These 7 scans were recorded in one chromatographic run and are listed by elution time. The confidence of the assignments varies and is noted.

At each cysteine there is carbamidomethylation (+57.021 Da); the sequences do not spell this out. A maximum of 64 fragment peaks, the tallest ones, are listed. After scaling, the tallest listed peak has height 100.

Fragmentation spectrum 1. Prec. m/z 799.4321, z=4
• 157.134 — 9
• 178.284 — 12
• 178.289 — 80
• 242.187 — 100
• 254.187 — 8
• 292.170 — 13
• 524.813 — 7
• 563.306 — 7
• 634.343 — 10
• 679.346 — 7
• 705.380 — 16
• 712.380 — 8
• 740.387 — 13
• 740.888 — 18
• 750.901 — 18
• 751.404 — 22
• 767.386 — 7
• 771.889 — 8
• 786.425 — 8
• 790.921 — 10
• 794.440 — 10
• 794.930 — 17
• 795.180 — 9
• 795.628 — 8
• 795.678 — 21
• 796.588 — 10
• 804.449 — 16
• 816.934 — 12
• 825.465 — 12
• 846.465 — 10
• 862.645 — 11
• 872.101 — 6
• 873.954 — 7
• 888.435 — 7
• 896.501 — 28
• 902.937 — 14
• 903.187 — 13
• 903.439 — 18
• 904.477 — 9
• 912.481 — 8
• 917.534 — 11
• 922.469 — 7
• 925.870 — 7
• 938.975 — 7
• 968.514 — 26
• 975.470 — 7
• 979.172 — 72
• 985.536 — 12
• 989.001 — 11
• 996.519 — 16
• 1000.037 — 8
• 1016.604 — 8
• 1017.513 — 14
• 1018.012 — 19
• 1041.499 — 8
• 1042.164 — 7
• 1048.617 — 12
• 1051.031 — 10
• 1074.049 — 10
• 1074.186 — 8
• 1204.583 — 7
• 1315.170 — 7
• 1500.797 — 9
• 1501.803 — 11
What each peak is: 816.934 -> y15++ | 873.954 -> y16++ +N | 989.001 -> y18++ +TE | 1017.513 -> y19++ +G | 1074.049 -> y20++ +L | 1048.617 -> b10 | 524.813 -> b10++ | 794.930 -> precursor-H2O++++ | 795.180 -> precursor-NH3++++ | 1018.012 -> y19++ iso1
Best hit: LLAITHVSNVLGTENPLAEM[Oxidation]ITLAHQHGAK
ID confidence: possible
Close rivals: none found

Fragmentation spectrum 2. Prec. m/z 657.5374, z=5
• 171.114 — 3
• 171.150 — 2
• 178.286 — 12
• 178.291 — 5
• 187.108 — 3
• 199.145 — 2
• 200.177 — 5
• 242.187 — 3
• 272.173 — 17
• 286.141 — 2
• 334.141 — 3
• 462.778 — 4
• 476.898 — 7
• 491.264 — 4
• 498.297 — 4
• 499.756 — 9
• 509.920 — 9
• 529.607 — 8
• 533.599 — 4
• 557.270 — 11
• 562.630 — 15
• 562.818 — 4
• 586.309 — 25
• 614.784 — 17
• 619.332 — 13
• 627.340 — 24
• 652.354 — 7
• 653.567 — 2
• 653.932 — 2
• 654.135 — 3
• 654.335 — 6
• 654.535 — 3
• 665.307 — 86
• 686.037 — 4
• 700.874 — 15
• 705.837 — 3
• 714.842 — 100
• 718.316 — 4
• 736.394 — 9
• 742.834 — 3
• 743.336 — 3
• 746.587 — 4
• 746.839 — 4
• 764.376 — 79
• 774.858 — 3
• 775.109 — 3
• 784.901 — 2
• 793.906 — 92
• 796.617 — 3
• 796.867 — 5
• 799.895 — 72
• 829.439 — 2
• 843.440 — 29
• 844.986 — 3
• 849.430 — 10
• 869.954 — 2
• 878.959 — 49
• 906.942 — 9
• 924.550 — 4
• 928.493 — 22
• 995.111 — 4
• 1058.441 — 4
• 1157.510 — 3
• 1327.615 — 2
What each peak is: 272.173 -> y2 +PR | 499.756 -> y8++ | 557.270 -> y9++ +D | 614.784 -> y10++ +D | 665.307 -> y11++ +T | 714.842 -> y12++ +V | 476.898 -> y12+++ | 764.376 -> y13++ +V | 509.920 -> y13+++ | 799.895 -> y14++ +A | 533.599 -> y14+++ | 849.430 -> y15++ +V | 906.942 -> y16++ +D | 924.550 -> b9 | 462.778 -> b9++ | 498.297 -> b10++ +A | 562.818 -> b11++ +E | 627.340 -> b12++ +E | 700.874 -> b13++ +F | 736.394 -> b14++ +A | 491.264 -> b14+++ | 793.906 -> b15++ +D | 529.607 -> b15+++ | 843.440 -> b16++ +V | 562.630 -> b16+++ | 878.959 -> b17++ +A | 586.309 -> b17+++ | 928.493 -> b18++ +V | 619.332 -> b18+++ | 652.354 -> b19+++ +V | 686.037 -> b20+++ +T | 705.837 -> y12-H2O++ | 784.901 -> b15-H2O++ | 869.954 -> b17-H2O++ | 653.932 -> precursor-H2O^5 | 654.135 -> precursor-NH3^5 | 171.114 -> int VA | 171.150 -> int VV-CO | 199.145 -> int VV | 286.141 -> int ADV | 334.141 -> int FAD | 654.335 -> precursor-NH3^5 iso1 | 654.535 -> precursor-NH3^5 iso2
Best hit: GKRPLMGAIAEEFADVAVVTDDNPRTEEPR
ID confidence: confident
Close rivals: none found
Monoisotopic mass: 3282.6303 Da
Precursor mass error: +6.2 ppm
Bonds covered: 15 of 29
From protein: UDP-N-acetylmuramoyl-L-alanyl-D-glutamate--2,6-diaminopimelate ligase (murE, Q8X9Z2)

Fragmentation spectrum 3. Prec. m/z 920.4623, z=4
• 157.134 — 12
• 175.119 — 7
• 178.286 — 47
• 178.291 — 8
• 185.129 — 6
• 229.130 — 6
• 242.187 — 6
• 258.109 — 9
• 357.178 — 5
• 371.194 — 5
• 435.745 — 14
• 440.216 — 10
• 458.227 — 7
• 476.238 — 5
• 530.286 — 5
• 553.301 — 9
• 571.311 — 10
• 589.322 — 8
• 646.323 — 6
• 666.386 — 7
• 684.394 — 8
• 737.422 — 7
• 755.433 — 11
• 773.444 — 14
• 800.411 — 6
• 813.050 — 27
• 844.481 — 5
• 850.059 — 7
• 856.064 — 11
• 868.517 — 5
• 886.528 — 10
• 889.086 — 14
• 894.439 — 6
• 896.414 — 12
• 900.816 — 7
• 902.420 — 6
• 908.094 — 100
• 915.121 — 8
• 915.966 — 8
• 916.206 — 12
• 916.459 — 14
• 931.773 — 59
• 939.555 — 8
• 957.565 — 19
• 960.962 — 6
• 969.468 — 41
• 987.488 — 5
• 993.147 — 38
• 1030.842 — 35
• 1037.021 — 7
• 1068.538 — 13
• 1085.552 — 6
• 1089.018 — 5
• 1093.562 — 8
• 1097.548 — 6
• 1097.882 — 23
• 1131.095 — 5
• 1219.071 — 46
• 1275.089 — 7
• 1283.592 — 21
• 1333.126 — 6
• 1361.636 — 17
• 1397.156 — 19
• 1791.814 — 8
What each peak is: 175.119 -> y1 +R | 530.286 -> y4 +AHF | 1085.552 -> y9 | 1791.814 -> y15 | 896.414 -> y15++ | 1089.018 -> y18++ +QEK | 1219.071 -> y20++ +PY | 813.050 -> y20+++ | 1283.592 -> y21++ +E | 856.064 -> y21+++ | 1333.126 -> y22++ +V | 889.086 -> y22+++ | 1361.636 -> y23++ +G | 908.094 -> y23+++ | 1397.156 -> y24++ +A | 931.773 -> y24+++ | 969.468 -> y25+++ +I | 993.147 -> y26+++ +A | 1030.842 -> y27+++ +L | 1068.538 -> y28+++ +I | 1097.548 -> y29+++ +S | 476.238 -> b5 | 589.322 -> b6 +I | 773.444 -> b8 +LA | 886.528 -> b9 +I | 957.565 -> b10 +A | 1275.089 -> y21-NH3++ | 258.109 -> b3-H2O | 371.194 -> b4-H2O | 458.227 -> b5-H2O | 571.311 -> b6-H2O | 684.394 -> b7-H2O | 755.433 -> b8-H2O | 868.517 -> b9-H2O | 939.555 -> b10-H2O | 915.966 -> precursor-H2O++++ | 916.206 -> precursor-NH3++++ | 157.134 -> int LA-CO | 185.129 -> int LA | 357.178 -> int AGVE | 646.323 -> int PYQEK | 916.459 -> precursor-NH3++++ iso1 | 1097.882 -> y29+++ iso1
Best hit: TSSLSILAIAGVEPYQEKPGEEYMNEAQLAHFR
ID confidence: probable
Close rivals: none found
Monoisotopic mass: 3677.8036 Da
Precursor mass error: +4.5 ppm
Bonds covered: 15 of 32
From protein: RNA polymerase-binding transcription factor DksA (dksA, P0ABS3)

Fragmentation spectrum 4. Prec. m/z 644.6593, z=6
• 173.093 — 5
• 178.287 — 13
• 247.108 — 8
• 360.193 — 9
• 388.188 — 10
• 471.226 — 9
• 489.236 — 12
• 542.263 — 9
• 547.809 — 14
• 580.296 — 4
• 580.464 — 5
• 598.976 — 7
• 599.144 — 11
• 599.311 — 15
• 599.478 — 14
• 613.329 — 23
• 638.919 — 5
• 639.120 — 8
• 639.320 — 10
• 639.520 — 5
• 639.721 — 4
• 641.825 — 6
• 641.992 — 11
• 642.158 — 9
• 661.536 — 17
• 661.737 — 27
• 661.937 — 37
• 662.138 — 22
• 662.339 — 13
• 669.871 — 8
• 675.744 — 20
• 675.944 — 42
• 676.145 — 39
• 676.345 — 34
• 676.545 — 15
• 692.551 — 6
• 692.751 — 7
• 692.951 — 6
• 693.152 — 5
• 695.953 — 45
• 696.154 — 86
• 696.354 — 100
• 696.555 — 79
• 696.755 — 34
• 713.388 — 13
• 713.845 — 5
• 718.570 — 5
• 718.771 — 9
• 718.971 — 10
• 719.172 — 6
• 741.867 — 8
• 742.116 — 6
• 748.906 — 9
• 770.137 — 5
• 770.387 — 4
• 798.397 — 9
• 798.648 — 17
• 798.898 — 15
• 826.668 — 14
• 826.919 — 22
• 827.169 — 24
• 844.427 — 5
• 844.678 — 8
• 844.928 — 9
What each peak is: 547.809 -> y9++ | 613.329 -> y10++ +M | 669.871 -> y11++ +L | 713.388 -> y12++ +S | 748.906 -> y13++ +A | 598.976 -> y30^6 | 388.188 -> b3 +[Gln->pyro-Glu]-QYI | 489.236 -> b4 +T | 471.226 -> b4-H2O | 542.263 -> b5-H2O | 247.108 -> a2 | 360.193 -> a3 | 641.825 -> precursor-NH3^6 | 599.144 -> y30^6 iso1 | 599.311 -> y30^6 iso2 | 599.478 -> y30^6 iso3 | 641.992 -> precursor-NH3^6 iso1 | 642.158 -> precursor-NH3^6 iso2
Best hit: [Gln->pyro-Glu]-QYITALNIIHYMHDKYSYEASLMALHDRDVIR
ID confidence: possible
Close rivals: none found

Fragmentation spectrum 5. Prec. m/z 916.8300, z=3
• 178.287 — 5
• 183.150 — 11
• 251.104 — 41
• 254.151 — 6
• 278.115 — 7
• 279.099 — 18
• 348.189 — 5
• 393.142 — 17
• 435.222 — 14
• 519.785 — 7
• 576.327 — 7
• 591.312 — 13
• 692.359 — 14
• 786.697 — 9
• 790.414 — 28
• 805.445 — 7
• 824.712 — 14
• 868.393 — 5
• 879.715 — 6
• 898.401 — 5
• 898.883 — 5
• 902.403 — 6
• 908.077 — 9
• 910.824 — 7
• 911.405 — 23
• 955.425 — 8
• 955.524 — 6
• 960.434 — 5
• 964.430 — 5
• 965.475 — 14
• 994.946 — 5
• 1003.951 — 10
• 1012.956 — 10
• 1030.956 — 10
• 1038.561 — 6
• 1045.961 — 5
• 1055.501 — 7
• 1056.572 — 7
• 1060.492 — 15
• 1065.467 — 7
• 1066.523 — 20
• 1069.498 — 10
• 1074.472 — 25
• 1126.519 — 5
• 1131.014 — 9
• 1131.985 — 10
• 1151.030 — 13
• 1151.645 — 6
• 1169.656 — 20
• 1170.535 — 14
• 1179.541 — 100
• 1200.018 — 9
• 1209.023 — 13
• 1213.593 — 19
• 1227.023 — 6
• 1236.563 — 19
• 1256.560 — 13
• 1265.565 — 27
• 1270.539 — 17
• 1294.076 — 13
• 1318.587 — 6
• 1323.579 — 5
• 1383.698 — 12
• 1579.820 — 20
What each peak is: 348.189 -> y4 | 435.222 -> y5 +S | 591.312 -> y7 +GV | 692.359 -> y8 +T | 805.445 -> y9 +I | 965.475 -> y10 +C | 1066.523 -> y11 +T | 1213.593 -> y12 +F | 1383.698 -> y14 +GL | 1579.820 -> y16 +PV | 790.414 -> y16++ | 955.524 -> b9 | 1056.572 -> b10 +T | 1169.656 -> b11 +L | 1038.561 -> b10-H2O | 519.785 -> b10-H2O++ | 1151.645 -> b11-H2O | 576.327 -> b11-H2O++ | 910.824 -> precursor-H2O+++ | 254.151 -> int PVG
Best hit: GNNLKDVTLTLPVGLFTCITGVSGSGK
ID confidence: probable
Close rivals: none found
Monoisotopic mass: 2747.4528 Da
Precursor mass error: +5.6 ppm
Bonds covered: 12 of 26
From protein: UvrABC system protein A (uvrA, Q8X5U9)

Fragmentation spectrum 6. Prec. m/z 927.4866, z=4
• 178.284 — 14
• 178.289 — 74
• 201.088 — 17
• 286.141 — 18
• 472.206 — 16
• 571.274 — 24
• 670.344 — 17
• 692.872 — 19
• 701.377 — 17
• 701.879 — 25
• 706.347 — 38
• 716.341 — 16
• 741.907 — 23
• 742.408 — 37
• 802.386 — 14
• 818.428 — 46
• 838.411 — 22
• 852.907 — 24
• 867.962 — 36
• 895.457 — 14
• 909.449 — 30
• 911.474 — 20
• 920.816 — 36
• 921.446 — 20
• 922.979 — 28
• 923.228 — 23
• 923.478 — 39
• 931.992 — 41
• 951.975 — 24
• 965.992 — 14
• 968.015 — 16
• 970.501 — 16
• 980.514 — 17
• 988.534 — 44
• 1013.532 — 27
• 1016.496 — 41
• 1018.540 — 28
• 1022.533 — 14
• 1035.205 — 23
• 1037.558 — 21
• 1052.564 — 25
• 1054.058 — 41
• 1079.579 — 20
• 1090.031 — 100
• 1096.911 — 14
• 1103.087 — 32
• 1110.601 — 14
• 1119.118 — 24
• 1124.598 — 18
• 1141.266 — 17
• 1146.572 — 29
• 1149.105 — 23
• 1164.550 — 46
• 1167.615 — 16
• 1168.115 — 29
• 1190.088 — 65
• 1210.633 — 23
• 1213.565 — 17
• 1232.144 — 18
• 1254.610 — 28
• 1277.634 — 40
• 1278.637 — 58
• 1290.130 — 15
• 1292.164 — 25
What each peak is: 701.377 -> y13++ | 818.428 -> y15++ +SF | 867.962 -> y16++ +V | 931.992 -> y17++ +Q | 988.534 -> y18++ +L | 1052.564 -> y19++ +Q | 1103.087 -> y20++ +T | 1210.633 -> y22++ +SQ | 1292.164 -> y23++ +Y | 1141.266 -> y31+++ | 286.141 -> b3 +DAV | 472.206 -> b5 +GE | 571.274 -> b6 +V | 670.344 -> b7 +V | 1124.598 -> b11 | 923.478 -> y17-NH3++ | 922.979 -> precursor-H2O++++ | 923.228 -> precursor-NH3++++ | 701.879 -> y13++ iso1
Best hit: DAVGEVVLNNLYSQTQLQVSFGINMVALHHGQPK
ID confidence: probable
Close rivals: none found
Monoisotopic mass: 3705.8937 Da
Precursor mass error: +6.4 ppm
Bonds covered: 13 of 33
From protein: DNA gyrase subunit A (gyrA, P0AES4)

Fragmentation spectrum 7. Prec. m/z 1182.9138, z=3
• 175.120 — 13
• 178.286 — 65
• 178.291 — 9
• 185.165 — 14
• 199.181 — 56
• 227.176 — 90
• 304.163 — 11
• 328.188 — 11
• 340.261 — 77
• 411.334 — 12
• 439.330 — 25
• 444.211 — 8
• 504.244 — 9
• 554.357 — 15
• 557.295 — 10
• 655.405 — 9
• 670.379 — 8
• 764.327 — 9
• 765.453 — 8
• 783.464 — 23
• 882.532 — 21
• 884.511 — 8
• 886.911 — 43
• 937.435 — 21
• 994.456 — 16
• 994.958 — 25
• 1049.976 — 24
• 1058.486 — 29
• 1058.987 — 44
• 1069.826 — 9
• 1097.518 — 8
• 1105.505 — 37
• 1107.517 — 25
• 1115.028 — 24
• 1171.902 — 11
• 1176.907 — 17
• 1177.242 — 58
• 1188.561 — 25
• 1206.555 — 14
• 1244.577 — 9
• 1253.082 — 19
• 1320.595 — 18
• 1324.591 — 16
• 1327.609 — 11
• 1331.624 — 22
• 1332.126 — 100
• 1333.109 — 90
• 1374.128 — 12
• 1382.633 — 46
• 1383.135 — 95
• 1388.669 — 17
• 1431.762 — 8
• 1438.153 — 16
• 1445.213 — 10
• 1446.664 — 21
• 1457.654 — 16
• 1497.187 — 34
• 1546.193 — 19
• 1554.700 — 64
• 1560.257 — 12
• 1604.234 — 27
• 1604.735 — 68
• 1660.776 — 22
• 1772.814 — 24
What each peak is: 175.120 -> y1 +R | 304.163 -> y2 +E | 504.244 -> y4 +AE | 764.327 -> y6 +ME | 1105.505 -> y9 +PML | 1206.555 -> y10 +T | 1320.595 -> y11 +N | 1457.654 -> y12 +H | 1604.735 -> y13 +F | 1772.814 -> y15 +PA | 886.911 -> y15++ | 937.435 -> y16++ +T | 994.456 -> y17++ +N | 1058.486 -> y18++ +Q | 1115.028 -> y19++ +I | 1188.561 -> y20++ +F | 1253.082 -> y21++ +E | 1333.109 -> y22++ +C | 1382.633 -> y23++ +V | 1446.664 -> y24++ +Q | 1497.187 -> y25++ +T | 1554.700 -> y26++ +D | 1604.234 -> y27++ +V | 1069.826 -> y27+++ | 1660.776 -> y28++ +L | 1107.517 -> y28+++ | 227.176 -> b2 +LI | 340.261 -> b3 +L | 439.330 -> b4 +V | 554.357 -> b5 +D | 655.405 -> b6 +T | 783.464 -> b7 +Q | 882.532 -> b8 +V | 1431.762 -> b12 | 1049.976 -> y18-NH3++ | 1244.577 -> y21-NH3++ | 1324.591 -> y22-NH3++ | 1374.128 -> y23-NH3++ | 1438.153 -> y24-NH3++ | 1546.193 -> y26-NH3++ | 765.453 -> b7-H2O | 199.181 -> a2 | 411.334 -> a4 | 1176.907 -> precursor-H2O+++ | 1177.242 -> precursor-NH3+++ | 328.188 -> int LVD | 444.211 -> int VDTQ | 994.958 -> y17++ iso1 | 1058.987 -> y18++ iso1 | 1383.135 -> y23++ iso1
Best hit: LILVDTQVCEFIQNTPAFHNTPMLMEAEER
ID confidence: confident
Close rivals: none found
Monoisotopic mass: 3545.6993 Da
Precursor mass error: +5.7 ppm
Bonds covered: 23 of 29
From protein: Uncharacterized protein YfeD (yfeD, P27238)

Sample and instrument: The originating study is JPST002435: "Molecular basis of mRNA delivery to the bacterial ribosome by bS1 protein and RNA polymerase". Taxonomy: Escherichia coli. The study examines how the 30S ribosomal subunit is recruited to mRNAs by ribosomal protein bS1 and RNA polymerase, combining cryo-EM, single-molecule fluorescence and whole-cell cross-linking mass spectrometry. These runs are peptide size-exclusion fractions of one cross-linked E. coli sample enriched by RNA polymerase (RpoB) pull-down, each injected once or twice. Sample details: fraction: peptide SEC fraction 6. The peptides result from digestion with trypsin. The measurements used Orbitrap Fusion Lumos as the mass spectrometer and HCD for fragmentation.